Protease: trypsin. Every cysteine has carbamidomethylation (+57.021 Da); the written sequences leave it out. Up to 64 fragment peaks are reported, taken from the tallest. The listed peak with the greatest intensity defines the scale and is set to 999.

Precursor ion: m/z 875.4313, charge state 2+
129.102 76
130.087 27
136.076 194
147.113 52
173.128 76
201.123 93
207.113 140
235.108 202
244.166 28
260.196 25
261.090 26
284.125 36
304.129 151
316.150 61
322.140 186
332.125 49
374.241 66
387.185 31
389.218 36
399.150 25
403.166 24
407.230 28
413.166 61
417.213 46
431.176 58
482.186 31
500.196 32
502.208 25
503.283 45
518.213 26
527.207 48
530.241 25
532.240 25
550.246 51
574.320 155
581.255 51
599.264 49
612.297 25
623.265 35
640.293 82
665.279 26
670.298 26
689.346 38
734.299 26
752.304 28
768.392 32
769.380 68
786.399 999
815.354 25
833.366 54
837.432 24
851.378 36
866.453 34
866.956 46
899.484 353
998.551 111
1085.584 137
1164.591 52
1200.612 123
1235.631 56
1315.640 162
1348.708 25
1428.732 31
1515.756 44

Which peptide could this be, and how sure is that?
YASLDDSVIPDAENLK
Probability: 99%

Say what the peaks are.
129.102 is y1-H2O, 130.087 is y1-NH3, 136.076 is imm Y, 147.113 is y1, 173.128 is int. SL-CO, 201.123 is int. SL, 207.113 is a2, 235.108 is b2, 260.196 is y2, 284.125 is int. PDA, 304.129 is b3-H2O, 316.150 is int. SLD, 322.140 is b3, 374.241 is y3, 387.185 is int. ASLD, 413.166 is int. PDAE, 417.213 is b4-H2O, 431.176 is int. SLDD, 503.283 is y4, 527.207 is int. PDAEN, 532.240 is b5-H2O, 550.246 is b5, 574.320 is y5, 640.293 is int. PDAENL, 665.279 is b6, 689.346 is y6, 734.299 is b7-H2O, 752.304 is b7, 768.392 is y7-H2O, 769.380 is y7-NH3, 786.399 is y7, 833.366 is b8-H2O, 851.378 is b8, 899.484 is y8, 998.551 is y9, 1085.584 is y10, 1200.612 is y11, 1315.640 is y12, 1428.732 is y13, 1515.756 is y14